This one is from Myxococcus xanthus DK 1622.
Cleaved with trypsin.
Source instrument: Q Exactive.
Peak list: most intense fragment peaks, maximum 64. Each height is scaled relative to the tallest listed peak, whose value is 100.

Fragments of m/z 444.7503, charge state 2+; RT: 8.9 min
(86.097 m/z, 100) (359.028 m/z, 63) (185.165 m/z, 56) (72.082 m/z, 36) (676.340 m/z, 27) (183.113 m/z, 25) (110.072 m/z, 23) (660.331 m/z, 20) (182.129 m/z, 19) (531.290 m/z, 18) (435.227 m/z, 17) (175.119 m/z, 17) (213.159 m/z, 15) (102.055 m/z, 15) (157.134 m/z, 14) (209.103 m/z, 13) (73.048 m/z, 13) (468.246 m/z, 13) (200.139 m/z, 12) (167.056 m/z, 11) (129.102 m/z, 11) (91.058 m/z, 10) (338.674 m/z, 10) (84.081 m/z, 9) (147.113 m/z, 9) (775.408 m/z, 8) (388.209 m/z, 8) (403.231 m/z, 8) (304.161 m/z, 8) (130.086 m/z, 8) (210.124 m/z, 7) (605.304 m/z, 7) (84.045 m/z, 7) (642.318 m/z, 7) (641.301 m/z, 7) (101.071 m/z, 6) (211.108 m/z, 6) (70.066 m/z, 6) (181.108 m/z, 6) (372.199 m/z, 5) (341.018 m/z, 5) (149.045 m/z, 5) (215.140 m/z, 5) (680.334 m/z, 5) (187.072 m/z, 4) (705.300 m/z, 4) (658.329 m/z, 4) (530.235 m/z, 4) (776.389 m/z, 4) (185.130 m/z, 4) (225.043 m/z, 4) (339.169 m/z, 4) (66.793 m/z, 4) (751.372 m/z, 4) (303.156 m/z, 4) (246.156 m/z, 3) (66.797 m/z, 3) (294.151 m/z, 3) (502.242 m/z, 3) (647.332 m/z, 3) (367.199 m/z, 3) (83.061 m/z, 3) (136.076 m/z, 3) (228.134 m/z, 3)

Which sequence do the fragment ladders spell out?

Since the precursor at m/z 444.7503 has charge 2+, its neutral mass is 887.486 Da.

The y series is read from the C-terminus and starts from water plus a proton (19.018):
y1 147.113: +128.095 = K
y3 367.199: +220.086 = a gap (could be G + Y, in either order)
y4 468.246: +101.047 = T
y5 605.304: +137.058 = H
y6 676.340: +71.036 = A
y7 775.408: +99.068 = V
MH+ exceeds the last y ion by 113.09, corresponding to L/I

These steps get as far as LVAHT<220.086>K, leaving the gaps open. L is written for L/I.

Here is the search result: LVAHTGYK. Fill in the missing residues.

GY weighs 220.085, for the gap of 220.086.
Total: 887.487 Da calculated, 887.486 Da from the precursor.

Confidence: 99%
Identified fragments:
m/z 72.082: imm(V)
m/z 84.081: imm(K-NH3)
m/z 86.097: imm(L/I)
m/z 110.072: imm(H)
m/z 129.102: y1-H2O
m/z 130.086: y1-NH3
m/z 136.076: imm(Y)
m/z 147.113: y1
m/z 181.108: int(AH-CO)
m/z 185.165: a2
m/z 209.103: int(AH)
m/z 213.159: b2
m/z 294.151: y5-H2O++
m/z 303.156: y5++
m/z 338.674: y6++
m/z 367.199: y3
m/z 388.209: y7++
m/z 468.246: y4
m/z 605.304: y5
m/z 658.329: y6-H2O
m/z 676.340: y6
m/z 775.408: y7